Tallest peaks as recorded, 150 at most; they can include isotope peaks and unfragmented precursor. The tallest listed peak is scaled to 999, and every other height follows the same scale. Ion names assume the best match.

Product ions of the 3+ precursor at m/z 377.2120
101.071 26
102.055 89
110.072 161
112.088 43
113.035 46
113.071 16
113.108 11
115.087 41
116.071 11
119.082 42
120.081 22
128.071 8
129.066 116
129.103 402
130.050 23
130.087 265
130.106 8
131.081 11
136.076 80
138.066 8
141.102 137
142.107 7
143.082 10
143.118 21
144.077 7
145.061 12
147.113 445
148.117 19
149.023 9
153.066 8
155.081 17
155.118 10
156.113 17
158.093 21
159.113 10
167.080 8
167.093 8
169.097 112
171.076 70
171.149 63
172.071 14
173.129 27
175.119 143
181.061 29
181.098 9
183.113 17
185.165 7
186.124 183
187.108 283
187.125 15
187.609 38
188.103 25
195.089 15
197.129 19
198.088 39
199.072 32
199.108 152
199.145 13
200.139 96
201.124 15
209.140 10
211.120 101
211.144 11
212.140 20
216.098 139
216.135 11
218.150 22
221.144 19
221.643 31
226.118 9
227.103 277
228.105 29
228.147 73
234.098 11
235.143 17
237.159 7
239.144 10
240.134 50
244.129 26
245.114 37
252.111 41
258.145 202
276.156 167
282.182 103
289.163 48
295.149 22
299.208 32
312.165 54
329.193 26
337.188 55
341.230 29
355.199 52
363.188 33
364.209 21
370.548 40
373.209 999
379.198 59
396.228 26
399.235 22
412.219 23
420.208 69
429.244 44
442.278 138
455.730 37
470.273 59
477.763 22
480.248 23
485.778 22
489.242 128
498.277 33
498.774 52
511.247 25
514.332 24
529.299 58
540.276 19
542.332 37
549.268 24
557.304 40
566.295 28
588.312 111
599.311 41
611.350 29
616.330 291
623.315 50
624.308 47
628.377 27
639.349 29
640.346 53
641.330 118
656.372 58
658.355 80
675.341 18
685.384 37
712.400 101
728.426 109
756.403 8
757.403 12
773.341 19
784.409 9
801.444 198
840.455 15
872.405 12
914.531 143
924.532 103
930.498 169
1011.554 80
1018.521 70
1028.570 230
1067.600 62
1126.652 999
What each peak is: 373.209 [y3]; 147.113 [y1]; 129.103 [y1-18]; 616.330 [y6]; 187.108 [y3^2]; 130.087 [y1-17]; 1028.570 [y9]; 258.145 [y2-18]; 801.444 [y7]; 276.156 [y2]; 914.531 [y8]; 216.098 [b2]; 641.330 [b6-17]; 102.055 [Imm-E]; 1011.554 [y9-17]; 658.355 [b6]; 529.299 [y5]; 640.346 [b6-18]; 355.199 [y3-18]; 429.244 [internal K[+57.0215]SGV]; 198.088 [b2-18]; 187.609 [y3^2+i]; 199.072 [b2-17]; 244.129 [internal SGV]; 188.103 [a2]; 148.117 [y1+i]; 226.118 [internal SGV-18]; 130.106 [y1-18+i]
Peptide: TNLK[+57.0215]SGVPEK
Reliability: 90%
Calculated mass: 1128.6139 Da | Precursor error: +0.3 ppm | Protein: Kinesin-like protein (Tb10.61.1750, Q388B7) | Protein positions: 51-60 | Species: Trypanosoma brucei | Observed mass: 1128.614 Da | Order not fixed by the main ion series: none

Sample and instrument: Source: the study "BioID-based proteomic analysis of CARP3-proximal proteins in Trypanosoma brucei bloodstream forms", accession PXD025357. The biological source of the sample is Trypanosoma brucei. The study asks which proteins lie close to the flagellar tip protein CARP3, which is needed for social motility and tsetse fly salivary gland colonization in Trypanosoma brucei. Sample details: material: cells; time: bloodstream form. Peptides were generated by digestion with trypsin. The peptides were measured on Q Exactive. Fragment peaks have been charge-reduced to 1+ wherever their charge could be determined.